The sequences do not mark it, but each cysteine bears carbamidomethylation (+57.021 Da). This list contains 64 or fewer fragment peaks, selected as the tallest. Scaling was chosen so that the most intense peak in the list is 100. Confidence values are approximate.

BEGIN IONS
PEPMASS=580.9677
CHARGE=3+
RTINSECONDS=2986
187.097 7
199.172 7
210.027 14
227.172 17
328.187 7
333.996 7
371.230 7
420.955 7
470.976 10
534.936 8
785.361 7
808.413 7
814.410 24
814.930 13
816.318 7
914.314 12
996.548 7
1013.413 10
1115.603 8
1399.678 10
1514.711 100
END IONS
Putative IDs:
1) LLGSDCVHPQPAPPPR [leaning]
2) LLDCCCKAFLLTVK [doubtful]
Another sequence also explains some of the peaks.
Assignments (first sequence): 1514.711 = y14, 814.410 = y15^2+, 227.172 = b2, 371.230 = b4, 996.548 = y9

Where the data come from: Enzymatic digestion was performed using trypsin.